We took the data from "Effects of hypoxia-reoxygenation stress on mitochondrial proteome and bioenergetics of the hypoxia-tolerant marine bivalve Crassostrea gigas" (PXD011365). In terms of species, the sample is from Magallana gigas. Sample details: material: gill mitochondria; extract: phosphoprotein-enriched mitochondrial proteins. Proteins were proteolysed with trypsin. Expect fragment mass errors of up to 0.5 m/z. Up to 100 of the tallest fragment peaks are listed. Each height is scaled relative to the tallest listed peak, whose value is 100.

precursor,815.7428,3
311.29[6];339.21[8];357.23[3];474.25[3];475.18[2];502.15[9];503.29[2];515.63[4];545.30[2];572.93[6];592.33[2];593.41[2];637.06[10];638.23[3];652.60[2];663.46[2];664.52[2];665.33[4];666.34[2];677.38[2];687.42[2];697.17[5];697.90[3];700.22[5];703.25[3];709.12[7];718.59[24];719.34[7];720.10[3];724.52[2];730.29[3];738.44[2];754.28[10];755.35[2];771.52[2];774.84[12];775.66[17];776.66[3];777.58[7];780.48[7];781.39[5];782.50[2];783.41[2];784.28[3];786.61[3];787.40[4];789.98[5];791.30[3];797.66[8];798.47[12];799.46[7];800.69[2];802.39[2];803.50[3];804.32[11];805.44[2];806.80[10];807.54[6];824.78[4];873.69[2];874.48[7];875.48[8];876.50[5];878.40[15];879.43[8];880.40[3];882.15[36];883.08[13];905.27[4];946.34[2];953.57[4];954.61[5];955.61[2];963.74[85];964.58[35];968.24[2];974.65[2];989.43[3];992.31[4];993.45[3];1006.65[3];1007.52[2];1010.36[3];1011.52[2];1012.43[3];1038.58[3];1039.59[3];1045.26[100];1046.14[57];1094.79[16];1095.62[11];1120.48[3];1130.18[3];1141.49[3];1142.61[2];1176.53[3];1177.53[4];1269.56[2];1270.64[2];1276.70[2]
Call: EGAVYYDVIYQNRPTMPLTSK (near certain, 99%)
Elemental formula: C110H169N27O34S
Calculated mass: 2444.2046 Da
Share of listed intensity explained: 43%
Backbone bonds with an ion: 10 of 20
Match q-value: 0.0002
Source protein: Galectin-4 (CGI_10015451, K1QS74)
Residues: 157-177
Organism: Magallana gigas
Order not fixed by the main ion series: E1-A3, Q11-R13, P14-M16, P17-K21
Explained peaks:
357.23 → b(4)+
502.15 → b(5)-H2O+
503.29 → b(5)-H2O+ isotope
545.30 → y(5)+
637.06 → y(11)++
718.59 → y(12)++
774.84 → y(13)++
798.47 → b(7)+
799.46 → b(7)+ isotope
874.48 → y(8)+
882.15 → y(15)++
963.74 → y(16)++
1010.36 → b(9)+
1011.52 → b(9)+ isotope
1045.26 → y(17)++
1094.79 → y(18)++